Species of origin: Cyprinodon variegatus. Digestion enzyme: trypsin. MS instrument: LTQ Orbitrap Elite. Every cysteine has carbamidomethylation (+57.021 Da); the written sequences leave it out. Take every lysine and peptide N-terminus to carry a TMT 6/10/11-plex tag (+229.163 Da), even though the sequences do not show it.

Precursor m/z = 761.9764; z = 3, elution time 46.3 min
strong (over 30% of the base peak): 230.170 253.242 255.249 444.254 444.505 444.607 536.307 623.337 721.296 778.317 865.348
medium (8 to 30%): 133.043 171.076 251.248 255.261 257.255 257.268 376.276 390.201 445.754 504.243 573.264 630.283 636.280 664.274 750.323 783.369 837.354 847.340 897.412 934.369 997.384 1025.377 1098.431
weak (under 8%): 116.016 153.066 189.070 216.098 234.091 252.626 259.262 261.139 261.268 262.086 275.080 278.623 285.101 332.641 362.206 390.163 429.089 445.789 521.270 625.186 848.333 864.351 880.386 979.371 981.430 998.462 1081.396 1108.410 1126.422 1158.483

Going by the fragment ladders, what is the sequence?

For the precursor at m/z 761.9764 in charge state 3+, the neutral mass is 2282.907 Da.

In the y series, reading runs from the C-terminus and begins at water plus a proton (19.018):
y1 376.276: +357.258 = K(+229.16)
y2 536.307: +160.031 = C(+57.02)
y3 623.337: +87.030 = S
y4 783.369: +160.032 = C(+57.02)
y5 897.412: +114.043 = N
y6 998.462: +101.050 = T
y7 1158.483: +160.021 = C(+57.02)
Remainder from the last y ion to MH+: 1125.43 = a gap of unknown composition

b series (read from the N-terminus; start 1.007, a proton):
b1 390.201: +389.194 = C(+57.02) with the terminal +229.16
b2 504.243: +114.042 = N
b3 664.274: +160.031 = C(+57.02)
b4 721.296: +57.022 = G
b5 778.317: +57.021 = G
b6 865.348: +87.031 = S
b7 1025.377: +160.029 = C(+57.02)
b8 1126.422: +101.045 = T

The matching sequence is CNCGGSCTCTNCSCK, which has a calculated mass of 2282.903 Da.

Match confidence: very high
Peak labels: Imm-C(cam) 133.043 | internal-TN 216.098 | tag ion 230.170 | internal-CT-CO 234.091 | internal-CT 262.086 | internal-NC 275.080 | a1+ 362.206 | y1+ 376.276 | b1+ 390.201 | b2+ 504.243 | y2+ 536.307 | y3+ 623.337 | a3+ 636.280 | b3+ 664.274 | b4+ 721.296 | a5+ 750.323 | b5+ 778.317 | y4+ 783.369 | a6+ 837.354 | b6-H2O+ 847.340 | b6+ 865.348 | y5-NH3+ 880.386 | y5+ 897.412 | y6-NH3+ 981.430 | a7+ 997.384 | y6+ 998.462 | b7+ 1025.377 | a8+ 1098.431 | b8-H2O+ 1108.410 | b8+ 1126.422 | y7+ 1158.483